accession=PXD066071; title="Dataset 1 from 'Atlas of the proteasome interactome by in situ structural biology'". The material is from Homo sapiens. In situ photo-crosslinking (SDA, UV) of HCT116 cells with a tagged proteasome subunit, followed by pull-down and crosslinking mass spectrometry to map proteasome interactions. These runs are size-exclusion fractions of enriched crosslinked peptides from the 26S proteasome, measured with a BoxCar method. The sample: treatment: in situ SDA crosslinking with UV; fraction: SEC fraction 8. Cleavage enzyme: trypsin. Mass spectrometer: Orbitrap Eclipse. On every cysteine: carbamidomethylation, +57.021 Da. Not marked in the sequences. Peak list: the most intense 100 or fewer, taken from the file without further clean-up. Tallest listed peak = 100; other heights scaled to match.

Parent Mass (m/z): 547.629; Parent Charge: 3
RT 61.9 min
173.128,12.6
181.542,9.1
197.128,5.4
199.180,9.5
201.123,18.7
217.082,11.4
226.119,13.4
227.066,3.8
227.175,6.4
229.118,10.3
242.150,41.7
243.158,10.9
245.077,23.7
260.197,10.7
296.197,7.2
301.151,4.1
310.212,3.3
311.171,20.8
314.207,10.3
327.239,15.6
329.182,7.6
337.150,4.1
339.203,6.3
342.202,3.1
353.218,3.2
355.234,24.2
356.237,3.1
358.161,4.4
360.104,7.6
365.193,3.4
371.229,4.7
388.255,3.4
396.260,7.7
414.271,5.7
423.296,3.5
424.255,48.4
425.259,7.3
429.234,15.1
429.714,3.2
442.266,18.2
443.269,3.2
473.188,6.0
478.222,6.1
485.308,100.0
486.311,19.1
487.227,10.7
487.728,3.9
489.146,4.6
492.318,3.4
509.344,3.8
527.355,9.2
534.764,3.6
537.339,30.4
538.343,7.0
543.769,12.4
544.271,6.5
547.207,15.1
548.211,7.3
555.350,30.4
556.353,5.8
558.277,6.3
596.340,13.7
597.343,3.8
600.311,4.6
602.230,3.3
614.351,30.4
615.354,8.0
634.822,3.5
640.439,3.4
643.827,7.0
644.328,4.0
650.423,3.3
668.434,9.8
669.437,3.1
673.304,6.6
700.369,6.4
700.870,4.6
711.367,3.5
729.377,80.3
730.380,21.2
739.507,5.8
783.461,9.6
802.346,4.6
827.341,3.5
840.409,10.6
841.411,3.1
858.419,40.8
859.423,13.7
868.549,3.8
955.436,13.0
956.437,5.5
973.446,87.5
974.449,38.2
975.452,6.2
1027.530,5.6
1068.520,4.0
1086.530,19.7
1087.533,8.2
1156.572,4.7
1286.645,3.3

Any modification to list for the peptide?
No modifications to list.

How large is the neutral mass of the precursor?
With 1.00728 as the proton mass, (m/z − 1.00728) × 3 = 1639.865 Da.

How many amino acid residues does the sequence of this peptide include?
15 residues.

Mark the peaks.
y2 +LK 260.20 | y3 +Q 388.26 | y4 +P 485.31 | y4++ 243.16 | y5 +E 614.35 | y6 +D 729.38 | y6++ 365.19 | y7 +E 858.42 | y7++ 429.71 | y8 +D 973.45 | y8++ 487.23 | y9 +L 1086.53 | y9++ 543.77 | y10++ +L 600.31 | y11 +S 1286.65 | y11++ 643.83 | y12++ +I 700.37 | b3 +AGI 242.15 | b4 +I 355.23 | b5 +S 442.27 | b6 +L 555.35 | b7 +L 668.43 | b8 +D 783.46 | b10 +ED 1027.53 | b11 +E 1156.57 | y3-NH3 371.23 | y5-H2O 596.34 | y6-H2O 711.37 | y7-H2O 840.41 | y8-H2O 955.44 | y8-H2O++ 478.22 | y9-H2O 1068.52 | y9-H2O++ 534.76 | y11-H2O++ 634.82 | b5-H2O 424.26 | b6-H2O 537.34 | b7-H2O 650.42 | a4 327.24 | a5 414.27 | a6 527.36 | a7 640.44 | internal IS-CO 173.13 | internal II-CO 199.18 | internal IS 201.12 | internal DE-CO 217.08 | internal PQ 226.12 | internal DE-H2O 227.07 | internal II 227.18 | internal LD 229.12 | internal DE 245.08 | internal IIS-H2O 296.20 | internal IIS 314.21 | internal PQL 339.20 | internal LLD 342.20 | internal LDE 358.16 | internal DED 360.10 | internal SLLD 429.23 | internal LDED 473.19 | internal DEDE 489.15 | b4 13C 356.24 | b5-H2O 13C 425.26 | b5 13C 443.27 | y4 13C 486.31 | y8++ 13C 487.73 | b6-H2O 13C 538.34 | y9++ 13C 544.27 | b6 13C 556.35 | y5-H2O 13C 597.34 | y5 13C 615.35 | y11++ 13C 644.33 | b7 13C 669.44 | y12++ 13C 700.87 | y6 13C 730.38 | y7-H2O 13C 841.41 | y7 13C 859.42 | y8-H2O 13C 956.44 | y8 13C 974.45 | y8 13C2 975.45 | y9 13C 1087.53

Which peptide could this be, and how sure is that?
AGIISLLDEDEPQLK (very high, 99%)

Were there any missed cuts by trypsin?
No.

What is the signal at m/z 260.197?
m/z 260.197 is labelled y2, which refers to the last 2 residues (LK), charge 1+.